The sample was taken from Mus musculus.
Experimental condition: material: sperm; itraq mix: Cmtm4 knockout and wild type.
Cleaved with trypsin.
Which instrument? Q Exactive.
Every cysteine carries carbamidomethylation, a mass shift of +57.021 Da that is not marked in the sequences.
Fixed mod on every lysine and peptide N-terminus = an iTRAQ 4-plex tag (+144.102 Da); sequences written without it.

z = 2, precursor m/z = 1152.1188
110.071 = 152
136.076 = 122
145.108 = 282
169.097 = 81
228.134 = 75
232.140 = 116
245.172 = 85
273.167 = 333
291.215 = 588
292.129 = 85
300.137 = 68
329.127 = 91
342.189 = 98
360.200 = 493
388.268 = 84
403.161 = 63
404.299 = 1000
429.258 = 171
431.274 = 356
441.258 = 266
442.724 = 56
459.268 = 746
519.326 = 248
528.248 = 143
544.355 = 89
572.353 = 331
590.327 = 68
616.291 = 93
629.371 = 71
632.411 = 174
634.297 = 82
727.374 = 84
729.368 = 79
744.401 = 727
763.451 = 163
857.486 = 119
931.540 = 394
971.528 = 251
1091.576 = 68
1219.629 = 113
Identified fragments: 291.22 y1 +K, 404.30 y2 +L, 519.33 y3 +D, 632.41 y4 +L, 763.45 y5 +M, 931.54 y7 +PA, 1091.58 y8 +C, 1219.63 y10 +GA, 273.17 b1 +Q, 360.20 b2 +S, 459.27 b3 +V, 572.35 b4 +I, 629.37 b5 +G, 744.40 b6 +D, 857.49 b7 +I, 971.53 b8 +N, 342.19 b2-H2O, 441.26 b3-H2O, 727.37 b6-NH3, 245.17 a1, 431.27 a3, 544.36 a4, 169.10 internal-PA, 228.13 internal-IN, 300.14 internal-PAM, 329.13 internal-ACP, 528.25 internal-PAMLD, 145.11 intact tag
Plausible peptides:
1. QSVIGDINIGACPAMLDLK (confidence 99%)
Modified residues: only the fixed ones
Precursor mass error: -1.7 ppm
Share of listed intensity explained: 87%
Cleavages seen: 16 of 18
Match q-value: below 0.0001
Protein match: Acyl-Coenzyme A binding domain containing 7 (Acbd7, A0A2I3BRA0)
Position in protein: 35-53
Protein's organism: Mus musculus
Observed mass: 2302.223 Da
Order not shown by the fragments: G10-A11, P13-A14